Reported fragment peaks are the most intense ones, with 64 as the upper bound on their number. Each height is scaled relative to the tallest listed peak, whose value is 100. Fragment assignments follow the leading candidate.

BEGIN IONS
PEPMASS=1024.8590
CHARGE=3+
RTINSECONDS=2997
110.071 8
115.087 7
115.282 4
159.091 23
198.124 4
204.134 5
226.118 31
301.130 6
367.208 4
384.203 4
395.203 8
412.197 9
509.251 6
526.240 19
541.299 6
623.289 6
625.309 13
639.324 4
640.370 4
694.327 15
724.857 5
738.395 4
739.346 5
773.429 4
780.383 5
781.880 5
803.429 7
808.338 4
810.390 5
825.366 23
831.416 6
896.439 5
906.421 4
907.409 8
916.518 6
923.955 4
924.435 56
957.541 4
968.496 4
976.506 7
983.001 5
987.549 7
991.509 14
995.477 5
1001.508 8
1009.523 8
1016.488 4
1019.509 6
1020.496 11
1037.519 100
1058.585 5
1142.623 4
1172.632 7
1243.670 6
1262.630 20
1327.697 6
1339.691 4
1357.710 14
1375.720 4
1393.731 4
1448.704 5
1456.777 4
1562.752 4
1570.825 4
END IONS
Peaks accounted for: 204.134 y2 | 1339.691 y23 2+ | 395.203 b4 | 509.251 b5 | 623.289 b6 | 694.327 b7 | 825.366 b8 | 924.435 b9 | 1037.519 b10 | 1262.630 b12 | 1448.704 b13 | 724.857 b13 2+ | 1562.752 b14 | 781.880 b14 2+ | 831.416 b15 2+ | 923.955 b17 2+ | 1016.488 b19 2+ | 1393.731 y12-H2O | 1009.523 y17-H2O 2+ | 808.338 b8-NH3 | 906.421 b9-H2O | 907.409 b9-NH3 | 1019.509 b10-H2O | 1020.496 b10-NH3 | 367.208 a4 | 896.439 a9 | 198.124 int. PQ-CO | 226.118 int. PQ | 301.130 int. WN | 412.197 int. PQW | 526.240 int. PQWN | 625.309 int. PQWNV | 110.071 immonium H | 159.091 immonium W
Top candidate: GSIHNNAMVLPQWNVNANAALYVTK[+162.0528]GK 0.80 or other 0.20
Precursor neutral mass: 3071.555 Da

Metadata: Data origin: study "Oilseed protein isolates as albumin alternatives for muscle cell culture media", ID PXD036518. Recorded for this sample: organism: Brassica napus; material: rapeseed protein isolate; extract: alkaline extraction, acid precipitation, soluble at pH 7.2, ultrafiltration 3 kDa. Cleavage enzyme: trypsin. Peptides were fragmented with HCD and the spectra were recorded on Orbitrap Exploris 480.